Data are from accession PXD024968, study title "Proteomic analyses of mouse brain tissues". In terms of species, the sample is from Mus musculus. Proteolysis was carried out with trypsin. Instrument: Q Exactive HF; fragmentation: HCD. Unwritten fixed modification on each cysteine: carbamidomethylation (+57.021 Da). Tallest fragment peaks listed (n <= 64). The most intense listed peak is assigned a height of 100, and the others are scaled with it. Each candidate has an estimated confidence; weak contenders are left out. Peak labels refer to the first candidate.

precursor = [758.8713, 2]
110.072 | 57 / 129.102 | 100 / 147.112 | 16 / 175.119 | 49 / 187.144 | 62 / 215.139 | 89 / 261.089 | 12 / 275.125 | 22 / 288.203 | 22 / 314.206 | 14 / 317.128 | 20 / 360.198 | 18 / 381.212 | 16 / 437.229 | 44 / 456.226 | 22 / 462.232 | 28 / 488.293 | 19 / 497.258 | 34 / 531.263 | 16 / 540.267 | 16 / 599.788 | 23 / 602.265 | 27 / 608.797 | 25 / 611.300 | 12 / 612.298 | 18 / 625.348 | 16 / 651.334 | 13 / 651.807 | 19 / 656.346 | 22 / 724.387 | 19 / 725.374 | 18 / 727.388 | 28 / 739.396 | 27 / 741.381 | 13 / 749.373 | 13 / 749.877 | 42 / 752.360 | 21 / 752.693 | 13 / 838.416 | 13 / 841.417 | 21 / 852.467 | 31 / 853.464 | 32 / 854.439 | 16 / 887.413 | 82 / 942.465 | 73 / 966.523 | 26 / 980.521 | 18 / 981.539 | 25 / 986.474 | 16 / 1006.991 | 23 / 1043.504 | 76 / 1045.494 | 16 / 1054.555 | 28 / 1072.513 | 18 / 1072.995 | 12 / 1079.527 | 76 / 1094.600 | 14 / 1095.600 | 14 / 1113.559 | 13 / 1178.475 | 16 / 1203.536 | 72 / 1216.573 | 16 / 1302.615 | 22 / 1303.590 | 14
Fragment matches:
y1 +R: 175.12
y4 +GSH: 456.23
y6 +SL: 656.35
y7 +A: 727.39
y8 +C: 887.41
y9 +V: 986.47
y10 +G: 1043.50
y11 +C: 1203.54
y11++: 602.27
y12 +V: 1302.62
y12++: 651.81
b2 +TL: 215.14
b3 +V: 314.21
b5 +CG: 531.26
a2: 187.14
parent-H2O++: 749.88
internal-VCG: 317.13
H immonium: 110.07
Best hit: TLVCGVCASLGSHR (confidence 99%)
Molecular formula: C61H105N21O20S2 | Error: -0.4 ppm | Intensity explained: 40% | Bond coverage: 9 of 13 | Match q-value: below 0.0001 | Source protein: Tripartite motif-containing protein 72 (Trim72, Q1XH17) | Order not fixed by the main ion series: T1-L2, S9-L10, G11-H13
Likely co-fragmented peptide: KKMEGDLNEMEIQLNHANR (3+, m/z 757.37): y3 360.20, y4 497.26, y5 611.30, y6 724.39, b9 1045.49